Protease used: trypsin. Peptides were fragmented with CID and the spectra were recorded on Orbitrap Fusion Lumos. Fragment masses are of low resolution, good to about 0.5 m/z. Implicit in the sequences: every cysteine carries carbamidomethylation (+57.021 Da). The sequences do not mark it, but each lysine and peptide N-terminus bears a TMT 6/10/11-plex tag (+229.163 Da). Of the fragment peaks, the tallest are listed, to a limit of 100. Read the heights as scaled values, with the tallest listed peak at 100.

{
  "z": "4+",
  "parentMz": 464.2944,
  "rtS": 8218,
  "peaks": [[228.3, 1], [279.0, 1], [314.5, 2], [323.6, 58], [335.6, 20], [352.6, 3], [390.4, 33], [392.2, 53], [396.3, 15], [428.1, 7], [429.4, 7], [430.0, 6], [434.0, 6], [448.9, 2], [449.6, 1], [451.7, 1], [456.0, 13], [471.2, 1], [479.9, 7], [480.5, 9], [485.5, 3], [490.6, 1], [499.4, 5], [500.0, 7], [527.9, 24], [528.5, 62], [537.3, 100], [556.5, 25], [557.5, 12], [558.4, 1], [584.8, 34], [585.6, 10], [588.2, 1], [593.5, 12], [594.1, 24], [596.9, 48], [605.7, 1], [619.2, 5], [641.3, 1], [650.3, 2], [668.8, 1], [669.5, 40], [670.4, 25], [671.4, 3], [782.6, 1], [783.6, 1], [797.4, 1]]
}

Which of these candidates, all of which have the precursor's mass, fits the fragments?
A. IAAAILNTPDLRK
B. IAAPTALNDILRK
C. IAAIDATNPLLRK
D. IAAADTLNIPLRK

IAAAILNTPDLRK (A). Matched b and y ion counts: 13 for A, 3 for B, 4 for C and 8 for D.

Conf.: secure
Annotation:
323.6: y3(2+)
392.2: b6(2+)
396.3: b2-H2O or y8(3+)
429.4: y5(2+)
448.9: b7(2+)
479.9: y6(2+)
485.5: b3
499.4: b8(2+)
527.9: y7-H2O(2+)
537.3: y7(2+)
556.5: b4
557.5: b4 iso1
593.5: y8(2+)
669.5: b5